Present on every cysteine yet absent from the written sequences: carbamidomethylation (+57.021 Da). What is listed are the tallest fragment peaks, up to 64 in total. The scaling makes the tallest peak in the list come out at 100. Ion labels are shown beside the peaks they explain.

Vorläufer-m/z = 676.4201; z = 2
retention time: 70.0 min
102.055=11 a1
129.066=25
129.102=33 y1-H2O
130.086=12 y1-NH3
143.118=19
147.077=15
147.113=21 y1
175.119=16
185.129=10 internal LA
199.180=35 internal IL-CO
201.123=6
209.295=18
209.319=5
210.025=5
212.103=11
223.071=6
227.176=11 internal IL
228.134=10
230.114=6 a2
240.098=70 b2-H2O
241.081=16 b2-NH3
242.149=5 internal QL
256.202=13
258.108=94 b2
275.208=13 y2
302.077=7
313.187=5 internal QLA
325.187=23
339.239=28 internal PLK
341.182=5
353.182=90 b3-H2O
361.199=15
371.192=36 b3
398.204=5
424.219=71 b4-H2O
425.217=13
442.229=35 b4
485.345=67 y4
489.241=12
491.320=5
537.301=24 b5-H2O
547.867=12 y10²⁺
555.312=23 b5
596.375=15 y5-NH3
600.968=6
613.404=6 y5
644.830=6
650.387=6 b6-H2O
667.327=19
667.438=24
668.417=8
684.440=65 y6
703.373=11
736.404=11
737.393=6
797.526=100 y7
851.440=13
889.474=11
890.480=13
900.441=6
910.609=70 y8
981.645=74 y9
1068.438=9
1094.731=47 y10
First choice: EQLAILAQPLKK
Probability: 0.99
Chemical formula: C62H110N16O17
Precursor mass error: +1.6 ppm
Bond coverage: 9 of 11
Residues the ladder does not order: E1-Q2, P9-L10

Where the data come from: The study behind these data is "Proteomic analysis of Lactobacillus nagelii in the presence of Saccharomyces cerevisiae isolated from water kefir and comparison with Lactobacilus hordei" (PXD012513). Cultures TCA-precipitated, acetone washed, urea lysis with glass-bead disruption, DTT reduction, chloroacetamide alkylation, trypsin digestion, C18 desalting; nanoLC C18 120 min gradient on Q Exactive HF, data-dependent HCD, label-free. Conditions of this sample: organism: Liquorilactobacillus hordei; strain: TMW 1.1822; material: whole culture cells; treatment: none (single culture); time: 10 hour; medium: water kefir medium. Enzyme used for proteolysis: trypsin. Fragmentation was carried out by HCD, with Q Exactive HF as the instrument.